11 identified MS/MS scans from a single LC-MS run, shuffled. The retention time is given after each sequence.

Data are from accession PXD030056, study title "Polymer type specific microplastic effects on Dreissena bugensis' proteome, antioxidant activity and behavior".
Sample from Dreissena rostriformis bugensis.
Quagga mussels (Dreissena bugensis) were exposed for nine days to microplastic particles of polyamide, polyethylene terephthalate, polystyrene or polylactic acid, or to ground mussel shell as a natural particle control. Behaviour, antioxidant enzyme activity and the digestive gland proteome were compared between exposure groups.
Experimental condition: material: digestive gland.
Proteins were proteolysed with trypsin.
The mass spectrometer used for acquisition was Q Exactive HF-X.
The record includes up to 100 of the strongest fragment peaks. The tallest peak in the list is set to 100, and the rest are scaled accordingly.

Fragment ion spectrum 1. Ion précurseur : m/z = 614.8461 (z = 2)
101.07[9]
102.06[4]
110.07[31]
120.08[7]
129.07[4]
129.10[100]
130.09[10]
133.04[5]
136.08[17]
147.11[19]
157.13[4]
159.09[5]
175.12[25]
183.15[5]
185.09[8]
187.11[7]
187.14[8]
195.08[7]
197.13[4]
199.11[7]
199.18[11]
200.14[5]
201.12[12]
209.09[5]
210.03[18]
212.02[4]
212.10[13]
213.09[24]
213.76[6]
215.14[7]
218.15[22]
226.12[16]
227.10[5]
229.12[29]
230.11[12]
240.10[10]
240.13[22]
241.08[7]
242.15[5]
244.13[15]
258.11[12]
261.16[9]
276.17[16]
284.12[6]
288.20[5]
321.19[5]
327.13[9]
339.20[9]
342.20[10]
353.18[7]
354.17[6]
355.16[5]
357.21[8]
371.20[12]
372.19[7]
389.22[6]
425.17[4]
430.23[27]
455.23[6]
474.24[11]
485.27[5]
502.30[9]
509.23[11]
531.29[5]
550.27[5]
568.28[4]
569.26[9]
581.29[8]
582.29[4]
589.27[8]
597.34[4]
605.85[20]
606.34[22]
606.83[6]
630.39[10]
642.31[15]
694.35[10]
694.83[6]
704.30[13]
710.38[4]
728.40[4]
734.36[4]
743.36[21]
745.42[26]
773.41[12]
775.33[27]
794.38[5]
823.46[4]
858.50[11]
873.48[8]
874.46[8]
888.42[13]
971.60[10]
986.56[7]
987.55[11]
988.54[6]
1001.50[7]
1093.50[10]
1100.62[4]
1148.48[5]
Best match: QELIDKLQNK
How sure: secure, 99%
Alternatives: none close
Identified fragments: [(101.07, "a1"), (102.06, "imm(E)"), (129.10, "y1-18"), (130.09, "y1-17"), (147.11, "y1"), (230.11, "a2"), (240.10, "b2-18"), (241.08, "b2-17"), (244.13, "y2-17"), (258.11, "b2"), (261.16, "y2"), (342.20, "LID internal"), (353.18, "b3-18"), (354.17, "b3-17"), (357.21, "IDK internal"), (371.20, "b3"), (372.19, "y3-17"), (389.22, "y3"), (485.27, "y4-17"), (502.30, "y4"), (581.29, "b5-18"), (582.29, "b5-17"), (605.85, "p-18^2+"), (606.34, "p-17^2+"), (630.39, "y5"), (710.38, "b6-17"), (728.40, "y6-17"), (745.42, "y6"), (823.46, "b7-17"), (858.50, "y7"), (971.60, "y8"), (1100.62, "y9")]
Elution time: 56.6 minutes

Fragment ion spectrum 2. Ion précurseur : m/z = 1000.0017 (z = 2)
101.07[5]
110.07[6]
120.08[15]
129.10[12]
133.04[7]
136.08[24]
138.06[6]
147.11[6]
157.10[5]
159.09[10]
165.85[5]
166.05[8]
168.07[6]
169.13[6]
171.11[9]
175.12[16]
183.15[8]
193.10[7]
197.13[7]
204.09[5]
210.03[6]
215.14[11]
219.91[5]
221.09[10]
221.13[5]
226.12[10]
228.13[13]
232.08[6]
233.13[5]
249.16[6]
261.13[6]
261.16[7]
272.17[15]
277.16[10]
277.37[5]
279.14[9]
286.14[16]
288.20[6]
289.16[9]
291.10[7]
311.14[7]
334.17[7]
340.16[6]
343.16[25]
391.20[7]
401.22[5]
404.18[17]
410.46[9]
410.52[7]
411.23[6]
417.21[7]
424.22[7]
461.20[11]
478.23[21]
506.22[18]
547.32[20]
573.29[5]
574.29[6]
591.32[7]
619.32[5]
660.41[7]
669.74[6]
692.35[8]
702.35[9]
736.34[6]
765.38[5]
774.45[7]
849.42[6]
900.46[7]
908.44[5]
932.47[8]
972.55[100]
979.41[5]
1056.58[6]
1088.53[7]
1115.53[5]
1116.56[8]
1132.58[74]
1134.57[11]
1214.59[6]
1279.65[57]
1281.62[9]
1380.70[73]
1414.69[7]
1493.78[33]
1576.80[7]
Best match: DGLGYLTFC[+57.0215]PTNLGTTLR
How sure: secure, 99%
Alternatives: none close
Identified fragments: [(120.08, "imm(F)"), (133.04, "imm(C(cam))"), (136.08, "imm(Y)"), (171.11, "GL internal"), (175.12, "y1"), (193.10, "GY-28 internal"), (197.13, "LT-18 internal"), (215.14, "LT internal"), (221.09, "GY internal"), (228.13, "NL internal"), (249.16, "YL-28 internal"), (277.16, "YL internal"), (286.14, "b3"), (288.20, "y2"), (343.16, "b4"), (391.20, "GLGY internal"), (478.23, "a5"), (506.22, "b5"), (547.32, "y5"), (591.32, "a6"), (619.32, "b6"), (660.41, "y6"), (702.35, "b7-18"), (774.45, "y7"), (849.42, "b8-18"), (972.55, "y9"), (1132.58, "y10"), (1279.65, "y11"), (1380.70, "y12"), (1493.78, "y13")]
Elution time: 147.1 minutes

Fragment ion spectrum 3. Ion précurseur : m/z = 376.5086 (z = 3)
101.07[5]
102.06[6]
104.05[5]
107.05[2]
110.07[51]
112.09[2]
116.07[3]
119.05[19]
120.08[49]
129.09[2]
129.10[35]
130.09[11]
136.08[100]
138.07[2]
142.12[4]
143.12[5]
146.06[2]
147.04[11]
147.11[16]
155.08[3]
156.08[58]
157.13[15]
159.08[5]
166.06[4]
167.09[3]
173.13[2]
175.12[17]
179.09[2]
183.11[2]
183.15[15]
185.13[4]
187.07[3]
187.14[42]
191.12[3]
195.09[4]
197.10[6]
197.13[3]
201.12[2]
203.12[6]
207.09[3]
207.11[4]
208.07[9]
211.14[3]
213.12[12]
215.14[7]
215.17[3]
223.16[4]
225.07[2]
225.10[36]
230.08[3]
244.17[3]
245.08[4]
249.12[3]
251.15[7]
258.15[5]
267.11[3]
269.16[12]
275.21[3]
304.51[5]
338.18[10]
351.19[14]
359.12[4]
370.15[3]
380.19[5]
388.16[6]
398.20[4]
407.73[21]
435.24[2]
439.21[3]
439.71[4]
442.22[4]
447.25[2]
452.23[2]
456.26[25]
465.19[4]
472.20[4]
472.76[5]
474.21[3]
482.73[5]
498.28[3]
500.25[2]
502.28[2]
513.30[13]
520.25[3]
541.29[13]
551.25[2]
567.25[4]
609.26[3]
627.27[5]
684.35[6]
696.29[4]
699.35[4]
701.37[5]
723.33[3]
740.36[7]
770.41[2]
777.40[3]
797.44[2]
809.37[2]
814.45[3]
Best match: YSHLNDELH
How sure: secure, 99%
Alternatives: none close
Identified fragments: [(102.06, "imm(E)"), (110.07, "imm(H)"), (136.08, "imm(Y)"), (138.07, "y1-18"), (156.08, "y1"), (251.15, "y2-18"), (269.16, "y2"), (338.18, "SHL internal"), (359.12, "NDE internal"), (370.15, "b3-18"), (380.19, "y3-18"), (388.16, "b3"), (398.20, "y3"), (439.21, "y7^2+"), (452.23, "SHLN internal"), (472.20, "LNDE internal"), (474.21, "y8-17^2+"), (482.73, "y8^2+"), (609.26, "y5-18"), (627.27, "y5"), (723.33, "y6-17"), (740.36, "y6")]
Elution time: 41.7 minutes

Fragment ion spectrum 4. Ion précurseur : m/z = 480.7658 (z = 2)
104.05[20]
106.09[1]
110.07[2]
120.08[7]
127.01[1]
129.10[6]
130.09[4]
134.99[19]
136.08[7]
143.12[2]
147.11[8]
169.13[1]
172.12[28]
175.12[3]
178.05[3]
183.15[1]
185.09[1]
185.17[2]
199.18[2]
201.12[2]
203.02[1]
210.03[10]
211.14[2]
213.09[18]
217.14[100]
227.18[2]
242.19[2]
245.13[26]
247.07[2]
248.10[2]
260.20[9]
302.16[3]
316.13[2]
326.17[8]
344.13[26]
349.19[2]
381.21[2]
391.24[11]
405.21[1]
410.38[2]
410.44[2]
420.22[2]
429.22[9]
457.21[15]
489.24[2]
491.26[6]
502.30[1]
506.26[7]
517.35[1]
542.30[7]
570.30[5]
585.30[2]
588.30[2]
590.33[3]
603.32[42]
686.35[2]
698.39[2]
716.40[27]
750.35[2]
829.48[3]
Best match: MILPDMLK
How sure: secure, 99%
Alternatives: none close
Identified fragments: [(104.05, "imm(M)"), (129.10, "y1-18"), (130.09, "y1-17"), (147.11, "y1"), (183.15, "LP-28 internal"), (185.09, "PD-28 internal"), (199.18, "IL-28 internal"), (211.14, "LP internal"), (213.09, "PD internal"), (217.14, "a2"), (227.18, "IL internal"), (242.19, "y2-18"), (245.13, "b2"), (247.07, "DM internal"), (260.20, "y2"), (302.16, "y5^2+"), (326.17, "LPD internal"), (344.13, "PDM internal"), (391.24, "y3"), (457.21, "LPDM internal"), (489.24, "y4-17"), (506.26, "y4"), (542.30, "a5"), (570.30, "b5"), (585.30, "y5-18"), (603.32, "y5"), (698.39, "y6-18"), (716.40, "y6"), (829.48, "y7")]
Elution time: 105.4 minutes

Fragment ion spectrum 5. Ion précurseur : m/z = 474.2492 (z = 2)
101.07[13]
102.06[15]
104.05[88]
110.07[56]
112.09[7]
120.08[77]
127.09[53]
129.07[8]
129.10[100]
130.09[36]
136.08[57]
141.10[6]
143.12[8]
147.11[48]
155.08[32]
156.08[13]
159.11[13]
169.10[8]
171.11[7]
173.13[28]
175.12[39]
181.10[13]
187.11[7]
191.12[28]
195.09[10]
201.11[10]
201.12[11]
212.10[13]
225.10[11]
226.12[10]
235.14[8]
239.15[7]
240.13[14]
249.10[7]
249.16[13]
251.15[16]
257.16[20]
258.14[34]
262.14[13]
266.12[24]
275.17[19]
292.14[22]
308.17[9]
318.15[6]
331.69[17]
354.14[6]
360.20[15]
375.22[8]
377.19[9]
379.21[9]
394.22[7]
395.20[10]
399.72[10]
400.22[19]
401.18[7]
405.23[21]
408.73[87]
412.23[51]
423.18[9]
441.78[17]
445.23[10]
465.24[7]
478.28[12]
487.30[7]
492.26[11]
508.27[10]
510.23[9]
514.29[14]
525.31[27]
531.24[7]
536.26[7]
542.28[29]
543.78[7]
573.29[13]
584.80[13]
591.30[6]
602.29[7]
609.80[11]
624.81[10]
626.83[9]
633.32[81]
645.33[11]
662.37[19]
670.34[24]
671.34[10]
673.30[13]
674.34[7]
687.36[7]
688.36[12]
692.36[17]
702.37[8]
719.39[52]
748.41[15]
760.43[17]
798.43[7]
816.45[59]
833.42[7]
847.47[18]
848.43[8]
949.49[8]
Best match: MPGHIHQK
How sure: secure, 99%
Alternatives: none close
Identified fragments: [(101.07, "imm(Q)"), (104.05, "imm(M)"), (110.07, "imm(H)"), (129.10, "y1-18"), (130.09, "y1-17"), (147.11, "y1"), (201.11, "a2"), (257.16, "y2-18"), (258.14, "y2-17"), (275.17, "y2"), (292.14, "PGH internal"), (308.17, "GHI internal"), (331.69, "y5^2+"), (360.20, "y6^2+"), (379.21, "IHQ internal"), (394.22, "y3-18"), (395.20, "y3-17"), (405.23, "PGHI internal"), (408.73, "y7^2+"), (412.23, "y3"), (423.18, "b4"), (445.23, "GHIH internal"), (465.24, "p-18^2+"), (525.31, "y4"), (536.26, "b5"), (542.28, "PGHIH internal"), (662.37, "y5"), (670.34, "PGHIHQ internal"), (702.37, "y6-17"), (719.39, "y6"), (816.45, "y7")]
Elution time: 40.6 minutes

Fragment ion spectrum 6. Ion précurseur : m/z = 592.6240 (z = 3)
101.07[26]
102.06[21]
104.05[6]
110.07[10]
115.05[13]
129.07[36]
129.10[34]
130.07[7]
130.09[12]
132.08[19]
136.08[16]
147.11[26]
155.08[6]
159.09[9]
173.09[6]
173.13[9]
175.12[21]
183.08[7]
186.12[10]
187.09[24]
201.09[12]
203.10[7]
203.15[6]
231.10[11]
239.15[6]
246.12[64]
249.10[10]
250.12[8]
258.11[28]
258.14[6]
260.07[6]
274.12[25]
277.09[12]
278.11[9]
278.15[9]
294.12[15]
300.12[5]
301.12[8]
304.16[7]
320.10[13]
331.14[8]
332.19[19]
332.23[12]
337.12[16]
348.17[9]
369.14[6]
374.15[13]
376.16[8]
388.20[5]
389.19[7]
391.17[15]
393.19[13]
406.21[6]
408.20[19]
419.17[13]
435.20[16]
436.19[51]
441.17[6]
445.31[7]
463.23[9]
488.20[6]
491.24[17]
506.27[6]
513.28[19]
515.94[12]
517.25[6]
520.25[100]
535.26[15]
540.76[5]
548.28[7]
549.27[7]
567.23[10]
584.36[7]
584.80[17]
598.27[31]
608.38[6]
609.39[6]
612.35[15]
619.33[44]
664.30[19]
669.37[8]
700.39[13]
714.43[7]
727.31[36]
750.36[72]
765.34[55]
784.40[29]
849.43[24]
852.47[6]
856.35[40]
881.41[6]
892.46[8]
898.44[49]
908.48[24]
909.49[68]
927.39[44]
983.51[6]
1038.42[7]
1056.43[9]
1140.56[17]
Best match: VREQVGDNITEQ[+0.9840]QMK
How sure: secure, 99%
Alternatives: none close
Identified fragments: [(101.07, "imm(Q)"), (102.06, "imm(E)"), (104.05, "imm(M)"), (129.10, "y1-18"), (130.09, "y1-17"), (147.11, "y1"), (239.15, "b2-17"), (278.15, "y2"), (388.20, "y3-18"), (389.19, "y3-17"), (406.21, "y3"), (506.27, "b9^2+"), (513.28, "b4"), (517.25, "y4-18"), (535.26, "y4"), (612.35, "b5"), (664.30, "y5"), (669.37, "b6"), (765.34, "y6"), (784.40, "b7"), (881.41, "b8-17"), (898.44, "b8")]
Elution time: 52.2 minutes

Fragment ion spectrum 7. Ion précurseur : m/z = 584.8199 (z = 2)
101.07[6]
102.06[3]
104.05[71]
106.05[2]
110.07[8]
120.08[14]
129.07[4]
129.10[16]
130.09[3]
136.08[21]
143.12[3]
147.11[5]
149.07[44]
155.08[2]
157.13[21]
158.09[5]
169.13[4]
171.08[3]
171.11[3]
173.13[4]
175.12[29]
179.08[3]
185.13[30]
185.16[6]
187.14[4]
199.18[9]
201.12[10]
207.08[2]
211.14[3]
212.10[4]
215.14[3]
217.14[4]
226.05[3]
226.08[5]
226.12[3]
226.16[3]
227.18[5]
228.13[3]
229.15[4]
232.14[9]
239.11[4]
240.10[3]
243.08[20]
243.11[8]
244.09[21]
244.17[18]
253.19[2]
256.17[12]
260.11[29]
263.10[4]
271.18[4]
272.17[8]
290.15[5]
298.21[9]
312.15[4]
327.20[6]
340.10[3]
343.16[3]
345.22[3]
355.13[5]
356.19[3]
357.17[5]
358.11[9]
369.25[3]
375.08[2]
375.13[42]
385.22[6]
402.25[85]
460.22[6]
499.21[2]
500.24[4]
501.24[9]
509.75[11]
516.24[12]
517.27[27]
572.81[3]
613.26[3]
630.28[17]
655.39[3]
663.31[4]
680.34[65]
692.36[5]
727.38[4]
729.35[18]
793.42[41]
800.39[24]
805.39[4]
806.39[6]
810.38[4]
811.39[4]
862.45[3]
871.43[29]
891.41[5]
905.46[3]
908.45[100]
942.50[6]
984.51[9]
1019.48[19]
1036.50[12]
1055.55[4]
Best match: LALAAVNPEDR
How sure: secure, 99%
Alternatives: none close
Identified fragments: [(102.06, "imm(E)"), (157.13, "a2"), (158.09, "y1-17"), (175.12, "y1"), (185.13, "b2"), (290.15, "y2"), (298.21, "b3"), (369.25, "b4"), (516.24, "y4"), (613.26, "y5-17"), (630.28, "y5"), (729.35, "y6"), (800.39, "y7"), (871.43, "y8"), (984.51, "y9"), (1055.55, "y10")]
Elution time: 74.3 minutes

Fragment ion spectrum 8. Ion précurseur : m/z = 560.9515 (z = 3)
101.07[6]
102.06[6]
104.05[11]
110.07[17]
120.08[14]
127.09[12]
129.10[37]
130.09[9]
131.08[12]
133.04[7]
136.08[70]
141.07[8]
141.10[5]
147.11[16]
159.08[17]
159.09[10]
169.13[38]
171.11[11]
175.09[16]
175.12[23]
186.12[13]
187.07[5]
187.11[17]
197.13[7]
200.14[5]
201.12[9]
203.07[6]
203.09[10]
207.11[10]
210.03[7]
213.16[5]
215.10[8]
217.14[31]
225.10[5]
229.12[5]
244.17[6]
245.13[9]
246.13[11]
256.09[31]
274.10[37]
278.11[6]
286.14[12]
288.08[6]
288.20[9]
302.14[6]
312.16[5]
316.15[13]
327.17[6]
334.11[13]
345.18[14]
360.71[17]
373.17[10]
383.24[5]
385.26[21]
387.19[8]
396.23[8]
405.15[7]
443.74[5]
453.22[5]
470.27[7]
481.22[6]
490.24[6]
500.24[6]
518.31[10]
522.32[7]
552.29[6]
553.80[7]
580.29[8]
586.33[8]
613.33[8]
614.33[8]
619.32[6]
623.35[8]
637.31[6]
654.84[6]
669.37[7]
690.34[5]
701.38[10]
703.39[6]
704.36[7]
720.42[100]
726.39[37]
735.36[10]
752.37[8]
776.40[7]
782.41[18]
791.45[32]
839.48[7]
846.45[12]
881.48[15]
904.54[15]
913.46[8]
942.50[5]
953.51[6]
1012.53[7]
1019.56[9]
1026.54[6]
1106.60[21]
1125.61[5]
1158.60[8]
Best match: ASDVAMSDLAPTHPIR
How sure: secure, 99%
Alternatives: none close
Identified fragments: [(104.05, "imm(M)"), (110.07, "imm(H)"), (131.08, "a2"), (141.07, "b2-18"), (159.08, "b2"), (175.12, "y1"), (256.09, "b3-18"), (274.10, "b3"), (286.14, "DVA internal"), (288.20, "y2"), (302.14, "SDV internal"), (316.15, "SDL internal"), (334.11, "MSD internal"), (345.18, "a4"), (360.71, "y6^2+"), (373.17, "b4"), (385.26, "y3"), (387.19, "SDLA internal"), (396.23, "y7^2+"), (405.15, "AMSD internal"), (522.32, "y4"), (553.80, "y10^2+"), (619.32, "y11^2+"), (654.84, "y12^2+"), (703.39, "y6-17"), (720.42, "y6"), (791.45, "y7"), (904.54, "y8"), (1019.56, "y9"), (1106.60, "y10")]
Elution time: 72.5 minutes

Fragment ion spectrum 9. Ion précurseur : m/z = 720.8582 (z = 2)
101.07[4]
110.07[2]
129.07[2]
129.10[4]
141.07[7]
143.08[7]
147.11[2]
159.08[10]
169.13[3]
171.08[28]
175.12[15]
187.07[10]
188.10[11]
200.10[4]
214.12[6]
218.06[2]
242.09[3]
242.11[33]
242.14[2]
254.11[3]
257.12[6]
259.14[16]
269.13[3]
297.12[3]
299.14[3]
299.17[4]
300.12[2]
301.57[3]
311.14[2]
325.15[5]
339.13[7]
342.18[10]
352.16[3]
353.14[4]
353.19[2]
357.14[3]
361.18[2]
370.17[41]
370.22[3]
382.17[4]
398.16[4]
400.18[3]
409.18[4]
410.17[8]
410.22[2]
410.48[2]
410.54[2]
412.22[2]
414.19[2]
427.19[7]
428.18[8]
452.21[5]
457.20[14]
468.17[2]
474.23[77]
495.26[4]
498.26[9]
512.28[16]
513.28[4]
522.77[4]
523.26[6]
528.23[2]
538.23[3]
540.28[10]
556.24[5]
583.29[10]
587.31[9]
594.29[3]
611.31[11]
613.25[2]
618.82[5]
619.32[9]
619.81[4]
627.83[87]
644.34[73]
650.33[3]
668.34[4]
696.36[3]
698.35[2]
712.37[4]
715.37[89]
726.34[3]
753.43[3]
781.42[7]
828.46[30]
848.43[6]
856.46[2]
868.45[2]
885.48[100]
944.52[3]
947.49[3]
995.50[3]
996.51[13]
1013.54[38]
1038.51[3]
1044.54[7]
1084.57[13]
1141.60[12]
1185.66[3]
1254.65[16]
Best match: GEP[+15.9949]GAQGLAGLP[+15.9949]GER
How sure: probable, 90%
Alternatives: none close
Identified fragments: [(101.07, "imm(Q)"), (129.07, "GA internal"), (143.08, "P[+15.9949]G-28 internal"), (159.08, "a2"), (171.08, "P[+15.9949]G internal"), (175.12, "y1"), (187.07, "b2"), (200.10, "AQ internal"), (242.11, "P[+15.9949]GA internal"), (257.12, "GAQ internal"), (299.17, "QGL internal"), (300.12, "b3"), (339.13, "b4-18"), (357.14, "b4"), (361.18, "y3"), (370.17, "P[+15.9949]GAQ internal"), (400.18, "a5"), (410.17, "b5-18"), (427.19, "P[+15.9949]GAQG internal"), (428.18, "b5"), (457.20, "y4-17"), (474.23, "y4"), (498.26, "y10-18^2+"), (538.23, "b6-18"), (540.28, "P[+15.9949]GAQGL internal"), (556.24, "b6"), (587.31, "y5"), (613.25, "b7"), (618.82, "y13-18^2+"), (627.83, "y13^2+"), (644.34, "y6"), (698.35, "y7-17"), (715.37, "y7"), (726.34, "b8"), (828.46, "y8"), (868.45, "y9-17"), (885.48, "y9"), (996.51, "y10-17"), (1013.54, "y10"), (1084.57, "y11"), (1141.60, "y12"), (1254.65, "y13")]
Elution time: 64.0 minutes

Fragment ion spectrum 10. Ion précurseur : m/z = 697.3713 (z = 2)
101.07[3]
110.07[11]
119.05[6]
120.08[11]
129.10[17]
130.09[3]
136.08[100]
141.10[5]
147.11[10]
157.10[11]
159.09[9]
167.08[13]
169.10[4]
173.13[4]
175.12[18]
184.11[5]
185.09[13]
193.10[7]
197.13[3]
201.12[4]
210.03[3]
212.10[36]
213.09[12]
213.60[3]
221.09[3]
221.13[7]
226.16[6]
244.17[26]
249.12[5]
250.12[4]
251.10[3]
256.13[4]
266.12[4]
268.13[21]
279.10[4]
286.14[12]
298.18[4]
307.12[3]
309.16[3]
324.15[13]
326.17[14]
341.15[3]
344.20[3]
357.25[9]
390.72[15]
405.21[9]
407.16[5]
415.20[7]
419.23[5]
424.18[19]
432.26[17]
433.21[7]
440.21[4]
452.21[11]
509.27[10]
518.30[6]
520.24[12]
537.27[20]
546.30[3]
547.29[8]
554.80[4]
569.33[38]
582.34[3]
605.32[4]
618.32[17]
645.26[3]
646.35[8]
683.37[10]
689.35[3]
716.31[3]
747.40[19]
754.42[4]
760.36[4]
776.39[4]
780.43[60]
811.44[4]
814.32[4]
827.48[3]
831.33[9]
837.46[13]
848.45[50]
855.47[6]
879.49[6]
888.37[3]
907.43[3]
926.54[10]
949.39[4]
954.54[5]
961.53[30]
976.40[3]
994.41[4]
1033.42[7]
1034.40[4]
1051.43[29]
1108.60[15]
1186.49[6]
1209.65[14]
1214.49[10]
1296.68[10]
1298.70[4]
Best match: PSTFLTTVDKER
How sure: secure, 99%
Alternatives: none close
Identified fragments: [(120.08, "imm(F)"), (157.10, "a2"), (167.08, "b2-18"), (175.12, "y1"), (185.09, "b2"), (268.13, "b3-18"), (286.14, "b3"), (405.21, "a4"), (415.20, "b4-18"), (432.26, "y3"), (433.21, "b4"), (518.30, "a5"), (546.30, "b5"), (547.29, "y4"), (554.80, "y9^2+"), (605.32, "y10^2+"), (646.35, "y5"), (747.40, "y6"), (848.45, "y7"), (961.53, "y8"), (1108.60, "y9"), (1209.65, "y10"), (1296.68, "y11")]
Elution time: 89.1 minutes

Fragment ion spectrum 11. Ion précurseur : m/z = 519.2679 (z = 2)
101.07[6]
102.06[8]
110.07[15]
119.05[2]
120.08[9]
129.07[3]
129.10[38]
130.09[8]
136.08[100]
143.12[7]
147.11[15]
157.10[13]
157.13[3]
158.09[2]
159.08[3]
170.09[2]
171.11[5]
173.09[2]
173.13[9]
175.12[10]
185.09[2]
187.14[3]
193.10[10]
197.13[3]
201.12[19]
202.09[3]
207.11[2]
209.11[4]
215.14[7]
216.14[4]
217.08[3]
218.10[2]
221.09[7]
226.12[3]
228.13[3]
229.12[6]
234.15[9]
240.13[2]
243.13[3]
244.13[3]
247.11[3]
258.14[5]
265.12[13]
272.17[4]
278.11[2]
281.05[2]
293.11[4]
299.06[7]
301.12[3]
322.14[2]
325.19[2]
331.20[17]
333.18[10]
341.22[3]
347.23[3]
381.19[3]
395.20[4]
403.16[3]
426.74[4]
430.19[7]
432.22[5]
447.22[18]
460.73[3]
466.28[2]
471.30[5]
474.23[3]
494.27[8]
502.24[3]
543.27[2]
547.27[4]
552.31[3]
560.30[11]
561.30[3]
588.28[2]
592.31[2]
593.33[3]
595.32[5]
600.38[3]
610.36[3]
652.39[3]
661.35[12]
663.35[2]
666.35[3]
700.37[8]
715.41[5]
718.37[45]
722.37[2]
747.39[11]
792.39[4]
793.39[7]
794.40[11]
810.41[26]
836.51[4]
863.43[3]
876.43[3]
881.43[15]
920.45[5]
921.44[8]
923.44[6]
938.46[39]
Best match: VGYGTLNGEK
How sure: secure, 99%
Alternatives: none close
Identified fragments: [(102.06, "imm(E)"), (129.10, "a2"), (130.09, "y1-17"), (136.08, "imm(Y)"), (147.11, "y1"), (157.10, "b2"), (159.08, "GT internal"), (187.14, "TL-28 internal"), (193.10, "GY-28 internal"), (197.13, "TL-18 internal"), (215.14, "TL internal"), (221.09, "GY internal"), (228.13, "LN internal"), (258.14, "y2-18"), (278.11, "GYG internal"), (301.12, "NGE internal"), (322.14, "YGT internal"), (333.18, "y3"), (430.19, "y4-17"), (432.22, "y8-18^2+"), (447.22, "y4"), (460.73, "y9-18^2+"), (543.27, "y5-17"), (560.30, "y5"), (661.35, "y6"), (700.37, "y7-18"), (718.37, "y7"), (863.43, "y8-18"), (881.43, "y8"), (920.45, "y9-18"), (938.46, "y9")]
Elution time: 47.5 minutes